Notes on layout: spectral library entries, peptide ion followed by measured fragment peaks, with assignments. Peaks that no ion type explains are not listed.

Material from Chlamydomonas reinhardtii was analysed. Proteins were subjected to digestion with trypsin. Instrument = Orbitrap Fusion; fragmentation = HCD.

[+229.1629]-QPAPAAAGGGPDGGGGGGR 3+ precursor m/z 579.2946
169.097	11	internal PA
175.119	22	y1
213.087	12	internal PD
230.171	17	tag ion
240.134	21	internal APA
270.109	13	internal GPD
358.229	56	b1
365.168	61	y9++
393.680	15	y10++
460.229	22	y6
517.249	99	y7
526.323	100	b3
632.275	60	y8
694.410	97	b5
729.328	74	y9
765.448	83	b6
786.345	28	y10
836.484	28	b7
843.370	45	y11
893.507	17	b8
900.395	94	y12
950.525	14	b9
971.424	36	y13
1007.543	26	b10
1042.466	12	y14
Conf.: 99%

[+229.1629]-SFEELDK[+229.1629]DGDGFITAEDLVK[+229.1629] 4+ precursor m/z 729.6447
120.081	20	imm(F)
230.170	18	tag ion
376.276	87	y1
475.343	90	y2
588.428	19	y3
654.362	12	b7++
703.458	26	y4
711.878	18	b8++
722.359	10	b4
797.904	46	b10++
826.416	62	b11++
832.497	21	y5
899.951	100	b12++
903.532	10	y6
950.462	14	b6
956.500	63	b13++
998.007	20	b14-H2O++
1164.578	48	b17++
Conf.: 99%

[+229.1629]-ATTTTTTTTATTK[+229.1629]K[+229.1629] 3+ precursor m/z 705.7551
230.170	100	tag ion
273.213	25	a1
301.208	36	b1
376.275	43	y1
402.254	19	b2
468.321	19	y4++
554.363	22	y6++
604.888	22	y7++
699.752	75	parent-H2O+++
733.536	18	y2
756.457	21	y10++
806.984	24	y11++
834.585	24	y3
857.502	35	y12++
870.492	30	b13++
908.026	41	y13++
935.637	54	y4
1006.668	40	y5
1107.718	38	y6
1208.766	23	y7
Conf.: 99%

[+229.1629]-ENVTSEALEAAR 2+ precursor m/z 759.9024
158.093	14	y1-NH3
175.119	69	y1
229.130	16	y2-NH3
230.171	49	tag ion
300.167	17	y3-NH3
317.193	58	y3
331.218	26	a1
359.213	56	b1
429.213	8	y4-NH3
473.257	45	b2
544.330	29	a3
559.322	9	y5
572.326	46	b3
630.359	52	y6
673.374	36	b4
742.395	15	b5-H2O
750.900	72	parent-H2O++
751.395	100	parent-NH3++
846.435	30	y8
861.458	11	a6
889.448	65	b6
947.481	75	y9
960.487	92	b7
1046.552	29	y10
1073.569	39	b8
1143.563	8	y11-NH3
1160.593	66	y11
1202.614	48	b9
1273.648	21	b10
Conf.: 99%